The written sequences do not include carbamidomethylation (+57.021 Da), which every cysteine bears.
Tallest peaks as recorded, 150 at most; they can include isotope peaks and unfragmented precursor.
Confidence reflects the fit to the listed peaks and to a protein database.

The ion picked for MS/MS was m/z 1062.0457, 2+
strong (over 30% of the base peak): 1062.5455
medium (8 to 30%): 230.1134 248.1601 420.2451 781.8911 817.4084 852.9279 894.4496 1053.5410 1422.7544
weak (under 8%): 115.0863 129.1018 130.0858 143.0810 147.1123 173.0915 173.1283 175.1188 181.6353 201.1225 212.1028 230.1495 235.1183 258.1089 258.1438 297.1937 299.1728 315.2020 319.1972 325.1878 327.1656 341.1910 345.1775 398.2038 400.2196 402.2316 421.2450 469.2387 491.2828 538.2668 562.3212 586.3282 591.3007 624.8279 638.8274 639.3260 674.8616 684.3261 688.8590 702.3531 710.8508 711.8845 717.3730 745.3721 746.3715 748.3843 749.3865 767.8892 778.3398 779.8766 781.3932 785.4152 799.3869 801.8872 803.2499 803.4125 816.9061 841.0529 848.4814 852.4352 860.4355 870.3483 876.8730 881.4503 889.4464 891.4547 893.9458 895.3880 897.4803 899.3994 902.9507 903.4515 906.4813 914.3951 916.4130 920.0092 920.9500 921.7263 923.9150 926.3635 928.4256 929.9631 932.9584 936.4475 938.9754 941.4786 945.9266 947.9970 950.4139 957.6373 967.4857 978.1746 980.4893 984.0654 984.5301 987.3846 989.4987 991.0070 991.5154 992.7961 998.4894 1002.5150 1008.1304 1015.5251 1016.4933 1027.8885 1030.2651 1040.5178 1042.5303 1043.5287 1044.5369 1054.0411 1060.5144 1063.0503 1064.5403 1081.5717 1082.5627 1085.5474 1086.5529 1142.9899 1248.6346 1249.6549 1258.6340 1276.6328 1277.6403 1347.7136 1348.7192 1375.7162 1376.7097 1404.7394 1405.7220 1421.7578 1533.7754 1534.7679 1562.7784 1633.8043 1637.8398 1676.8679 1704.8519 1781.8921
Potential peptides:
1. AASLGSSQPSRPHVGEAATATK	0.99
Modifications: none
Source protein: Calpastatin (Cast, P51125)
Protein positions: 49-70
Measured neutral mass: 2122.077 Da
Fragment annotation: 115.0863 is a2+, 129.1018 is y1-H2O+, 130.0858 is y1-NH3+, 143.0810 is b2+, 147.1123 is y1+, 173.0915 is int AT, 173.1283 is int SL-CO, 201.1225 is int SL, 212.1028 is b3-H2O+, 230.1134 is b3+, 230.1495 is y2-H2O+, 235.1183 is int PH, 248.1601 is y2+, 258.1089 is int GEA, 258.1438 is int SLG, 319.1972 is y3+, 325.1878 is b4-H2O+, 341.1910 is int PSR, 345.1775 is int SLGS, 400.2196 is b5+, 402.2316 is y4-H2O+, 420.2451 is y4+, 421.2450 is y4+ 13C, 469.2387 is b6-H2O+, 491.2828 is y5+, 562.3212 is y6+, 638.8274 is b13++, 684.3261 is b8-H2O+, 702.3531 is b8+, 748.3843 is y8+, 749.3865 is y8+ 13C, 781.3932 is b16++, 799.3869 is b9+, 816.9061 is b17++, 852.4352 is b18++, 893.9458 is b19-H2O++, 894.4496 is b19-NH3++, 902.9507 is b19++, 903.4515 is b19++ 13C, 929.9631 is b20-NH3++, 938.9754 is y19-NH3++, 967.4857 is y10-NH3+, 980.4893 is b21-NH3++, 984.5301 is y10+, 991.0070 is y20++, 1042.5303 is b11+, 1043.5287 is b11+ 13C, 1044.5369 is b11+ 13C2, 1053.5410 is prec-NH3++, 1054.0411 is prec-NH3++ 13C, 1064.5403 is y11-NH3+, 1081.5717 is y11+, 1258.6340 is b13-H2O+, 1276.6328 is b13+, 1347.7136 is a14+, 1375.7162 is b14+, 1376.7097 is b14+ 13C, 1404.7394 is y14-NH3+, 1421.7578 is y14+

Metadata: Sample organism: Mus musculus. The sample: material: keratinocytes; genotype: Cre-inducible TurboID-MAP3K1 transgenic. Protease used: trypsin. Spectra were acquired by HCD fragmentation; the instrument was Orbitrap Eclipse.